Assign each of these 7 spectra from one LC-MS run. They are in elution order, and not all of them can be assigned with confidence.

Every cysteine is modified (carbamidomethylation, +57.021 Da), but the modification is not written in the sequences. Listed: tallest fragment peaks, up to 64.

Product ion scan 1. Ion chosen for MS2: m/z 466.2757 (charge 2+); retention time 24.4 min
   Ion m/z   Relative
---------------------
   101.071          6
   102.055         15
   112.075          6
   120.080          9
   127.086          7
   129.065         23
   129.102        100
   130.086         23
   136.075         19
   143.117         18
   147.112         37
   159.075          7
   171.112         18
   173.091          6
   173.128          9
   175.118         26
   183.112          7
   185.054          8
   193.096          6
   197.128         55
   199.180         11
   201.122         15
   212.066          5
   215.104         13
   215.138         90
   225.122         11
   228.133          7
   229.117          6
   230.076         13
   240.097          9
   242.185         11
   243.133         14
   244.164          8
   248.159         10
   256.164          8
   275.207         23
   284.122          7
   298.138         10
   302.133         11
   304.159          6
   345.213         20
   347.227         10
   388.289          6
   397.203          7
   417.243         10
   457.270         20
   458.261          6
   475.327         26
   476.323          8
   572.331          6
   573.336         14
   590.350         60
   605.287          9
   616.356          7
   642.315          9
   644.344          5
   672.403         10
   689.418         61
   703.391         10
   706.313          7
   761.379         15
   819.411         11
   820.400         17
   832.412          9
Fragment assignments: {"102.055": "a1", "129.102": "y1-H2O", "130.086": "y1-NH3", "147.112": "y1", "215.138": "a2", "225.122": "b2-H2O", "243.133": "b2", "275.207": "y2", "284.122": "internal-VN(deam)S-H2O", "302.133": "internal-VN(deam)S", "345.213": "y6 2+", "388.289": "y3", "457.270": "prec-H2O 2+", "475.327": "y4", "590.350": "y5", "689.418": "y6"}
What it could be: {"EIVN(deam)SLKK": "confident"}
Order taken from the database: E1-I2

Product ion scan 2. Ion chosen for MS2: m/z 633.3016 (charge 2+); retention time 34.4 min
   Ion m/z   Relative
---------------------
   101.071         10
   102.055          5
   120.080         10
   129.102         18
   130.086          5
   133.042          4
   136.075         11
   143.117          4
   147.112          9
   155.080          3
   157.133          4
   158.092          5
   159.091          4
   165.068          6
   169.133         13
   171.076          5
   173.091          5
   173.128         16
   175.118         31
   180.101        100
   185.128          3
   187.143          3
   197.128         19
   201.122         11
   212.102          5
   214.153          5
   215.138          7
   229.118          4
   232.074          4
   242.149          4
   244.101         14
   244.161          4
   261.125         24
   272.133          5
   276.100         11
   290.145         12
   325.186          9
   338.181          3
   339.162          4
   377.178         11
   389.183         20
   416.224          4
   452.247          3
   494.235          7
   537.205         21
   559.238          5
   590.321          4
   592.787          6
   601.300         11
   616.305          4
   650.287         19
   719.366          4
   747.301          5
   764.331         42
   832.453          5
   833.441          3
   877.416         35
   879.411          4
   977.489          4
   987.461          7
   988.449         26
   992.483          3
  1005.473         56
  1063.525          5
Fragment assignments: {"101.071": "immonium Q", "133.042": "immonium C(cam)", "158.092": "y1-NH3", "175.118": "y1", "197.128": "b2-CH4SO", "214.153": "internal-QL-CO", "242.149": "internal-QL", "261.125": "b2", "272.133": "y2-H2O", "276.100": "internal-M(ox)Q", "290.145": "y2", "325.186": "b3-CH4SO", "377.178": "y3", "389.183": "b3", "494.235": "y8-H2O 2+", "537.205": "y4", "601.300": "prec-CH4SO 2+", "616.305": "b5", "650.287": "y5", "747.301": "y6-NH3", "764.331": "y6", "877.416": "y7", "987.461": "y8-H2O", "988.449": "y8-NH3", "1005.473": "y8"}
What it could be: {"LM(ox)QLNLCSN(deam)R": "confident"}
Order taken from the database: L1-M2

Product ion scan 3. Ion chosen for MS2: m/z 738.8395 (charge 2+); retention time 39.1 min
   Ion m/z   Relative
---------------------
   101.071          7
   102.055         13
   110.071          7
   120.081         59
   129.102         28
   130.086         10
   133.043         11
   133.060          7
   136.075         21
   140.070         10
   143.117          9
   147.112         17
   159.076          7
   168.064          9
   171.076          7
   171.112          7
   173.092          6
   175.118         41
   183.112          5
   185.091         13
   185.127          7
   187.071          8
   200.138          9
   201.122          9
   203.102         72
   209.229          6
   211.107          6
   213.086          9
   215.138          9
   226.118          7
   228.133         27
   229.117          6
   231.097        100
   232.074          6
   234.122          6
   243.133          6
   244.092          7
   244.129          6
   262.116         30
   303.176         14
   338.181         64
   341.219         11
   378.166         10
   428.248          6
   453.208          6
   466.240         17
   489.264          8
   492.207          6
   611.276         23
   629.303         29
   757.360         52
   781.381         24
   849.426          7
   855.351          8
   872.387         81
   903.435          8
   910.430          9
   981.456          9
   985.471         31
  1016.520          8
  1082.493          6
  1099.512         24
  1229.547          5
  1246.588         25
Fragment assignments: {"101.071": "immonium Q", "102.055": "immonium E", "120.081": "immonium F", "136.075": "immonium Y", "175.118": "y1", "200.138": "internal-NL-CO", "201.122": "internal-LN(deam)-CO", "203.102": "a2", "213.086": "b2-H2O", "228.133": "internal-NL", "229.117": "internal-LN(deam)", "231.097": "b2", "234.122": "internal-FN-CO", "244.092": "internal-N(deam)Q", "262.116": "internal-FN", "303.176": "y2", "378.166": "b3", "466.240": "y3", "492.207": "b4", "629.303": "y4", "757.360": "y5", "872.387": "y6", "985.471": "y7", "1082.493": "y8-NH3", "1099.512": "y8", "1229.547": "y9-NH3", "1246.588": "y9"}
What it could be: {"TEFNLN(deam)QYYQR": "confident"}
Order taken from the database: T1-E2

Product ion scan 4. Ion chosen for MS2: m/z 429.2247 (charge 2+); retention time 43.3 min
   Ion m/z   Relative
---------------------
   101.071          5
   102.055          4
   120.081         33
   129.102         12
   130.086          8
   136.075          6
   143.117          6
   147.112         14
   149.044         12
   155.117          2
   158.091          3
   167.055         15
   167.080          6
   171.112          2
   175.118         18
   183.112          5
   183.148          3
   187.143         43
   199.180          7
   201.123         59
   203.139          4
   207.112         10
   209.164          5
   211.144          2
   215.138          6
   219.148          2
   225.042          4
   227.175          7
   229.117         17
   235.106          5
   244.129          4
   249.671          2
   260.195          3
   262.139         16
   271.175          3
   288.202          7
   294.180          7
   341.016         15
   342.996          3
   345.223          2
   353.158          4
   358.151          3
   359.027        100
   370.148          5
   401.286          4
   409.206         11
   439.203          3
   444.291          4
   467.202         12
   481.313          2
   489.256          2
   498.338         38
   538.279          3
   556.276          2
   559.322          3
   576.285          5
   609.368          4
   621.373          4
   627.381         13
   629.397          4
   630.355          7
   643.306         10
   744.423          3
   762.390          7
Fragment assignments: {"120.081": "immonium F", "129.102": "y1-H2O", "130.086": "y1-NH3", "147.112": "y1", "187.143": "a2", "215.138": "b2", "244.129": "y2-H2O", "262.139": "y2", "409.206": "y3", "556.276": "y4", "643.306": "y5"}
What it could be: {"TLSFFN(deam)K": "probable"}
Order taken from the database: T1-L2

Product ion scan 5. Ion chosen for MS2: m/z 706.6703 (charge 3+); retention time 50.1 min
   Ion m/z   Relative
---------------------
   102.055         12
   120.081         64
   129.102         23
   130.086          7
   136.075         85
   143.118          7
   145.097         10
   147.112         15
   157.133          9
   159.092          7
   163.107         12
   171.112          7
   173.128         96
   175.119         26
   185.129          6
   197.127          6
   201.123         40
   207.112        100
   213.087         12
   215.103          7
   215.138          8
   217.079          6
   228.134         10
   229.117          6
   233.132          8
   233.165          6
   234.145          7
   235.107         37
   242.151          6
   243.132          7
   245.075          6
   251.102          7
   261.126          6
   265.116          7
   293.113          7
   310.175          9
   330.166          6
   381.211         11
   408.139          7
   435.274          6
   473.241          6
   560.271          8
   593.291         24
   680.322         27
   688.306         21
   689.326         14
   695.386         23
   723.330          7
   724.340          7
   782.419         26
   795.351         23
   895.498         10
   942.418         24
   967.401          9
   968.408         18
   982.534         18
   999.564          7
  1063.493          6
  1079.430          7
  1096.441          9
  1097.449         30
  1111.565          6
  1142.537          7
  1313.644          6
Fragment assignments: {"102.055": "immonium E", "120.081": "immonium F", "129.102": "y1-H2O", "130.086": "y1-NH3", "147.112": "y1", "173.128": "a2", "201.123": "b2", "234.145": "y2", "330.166": "b3", "381.211": "y3", "593.291": "y5", "680.322": "y6", "795.351": "y7", "942.418": "y8", "1063.493": "b9", "1142.537": "y10"}
What it could be: {"SLQ(deam)EM(ox)KLQ(deam)SLFDSPDFSK": "confident"}
Order taken from the database: S1-L2, E4-Q8, P14-D15

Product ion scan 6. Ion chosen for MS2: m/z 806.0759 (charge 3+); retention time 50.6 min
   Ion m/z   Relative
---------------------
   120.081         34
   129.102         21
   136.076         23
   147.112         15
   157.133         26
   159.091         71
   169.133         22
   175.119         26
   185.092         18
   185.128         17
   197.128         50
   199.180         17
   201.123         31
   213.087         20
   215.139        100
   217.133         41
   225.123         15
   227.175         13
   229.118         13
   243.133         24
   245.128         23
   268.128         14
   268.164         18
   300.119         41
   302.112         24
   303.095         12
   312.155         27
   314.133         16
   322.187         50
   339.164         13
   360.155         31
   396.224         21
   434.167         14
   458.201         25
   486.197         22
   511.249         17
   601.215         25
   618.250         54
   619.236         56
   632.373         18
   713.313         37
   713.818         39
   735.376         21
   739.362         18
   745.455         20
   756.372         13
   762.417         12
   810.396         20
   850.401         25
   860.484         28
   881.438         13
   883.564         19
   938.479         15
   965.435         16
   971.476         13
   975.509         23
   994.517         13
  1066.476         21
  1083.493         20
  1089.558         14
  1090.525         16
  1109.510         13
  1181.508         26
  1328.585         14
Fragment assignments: {"129.102": "y1-H2O", "147.112": "y1", "215.139": "a2", "225.123": "b2-H2O", "243.133": "b2", "312.155": "b3-H2O", "632.373": "y5", "745.455": "y6", "860.484": "y7", "975.509": "y8", "1090.525": "y9"}
What it could be: {"EISPDTTLLDLQN(deam)N(deam)DISELRK": "possible", "EISPDTTLLDLQ(deam)NN(deam)DISELRK": "unlikely"}
The site of the modification is ambiguous.

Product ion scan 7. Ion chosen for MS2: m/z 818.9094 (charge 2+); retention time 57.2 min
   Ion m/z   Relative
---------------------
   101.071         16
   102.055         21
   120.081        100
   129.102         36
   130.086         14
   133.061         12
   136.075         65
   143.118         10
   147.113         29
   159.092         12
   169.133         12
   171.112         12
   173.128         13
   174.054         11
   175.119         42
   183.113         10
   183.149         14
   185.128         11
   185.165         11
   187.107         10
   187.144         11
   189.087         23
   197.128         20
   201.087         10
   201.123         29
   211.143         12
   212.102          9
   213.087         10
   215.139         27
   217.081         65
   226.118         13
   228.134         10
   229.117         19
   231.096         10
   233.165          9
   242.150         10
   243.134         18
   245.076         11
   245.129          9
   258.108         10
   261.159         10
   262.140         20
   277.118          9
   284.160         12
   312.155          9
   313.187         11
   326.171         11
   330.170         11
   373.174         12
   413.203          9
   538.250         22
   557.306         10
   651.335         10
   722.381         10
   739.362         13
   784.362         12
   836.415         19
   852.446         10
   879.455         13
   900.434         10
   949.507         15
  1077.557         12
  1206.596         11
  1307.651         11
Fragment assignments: {"101.071": "immonium Q", "102.055": "immonium E", "120.081": "immonium F", "129.102": "y1-H2O", "130.086": "y1-NH3", "147.113": "y1", "189.087": "a2", "217.081": "b2", "262.140": "y2", "312.155": "b3-H2O", "330.170": "b3", "373.174": "y3-H2O", "413.203": "b4-H2O", "538.250": "y4", "651.335": "y5", "722.381": "y6", "784.362": "b7-NH3", "836.415": "y7", "949.507": "y8", "1077.557": "y9", "1206.596": "y10", "1307.651": "y11"}
What it could be: {"SELTQ(deam)QLNALFQ(deam)DK": "confident"}
Order taken from the database: S1-E2, F11-Q12

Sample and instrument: This sample is of Homo sapiens origin. Sample details: material: dental calculus; extract: EDTA demineralization, FASP tryptic digest. Protease for the digest: trypsin. Data acquired on Q Exactive HF.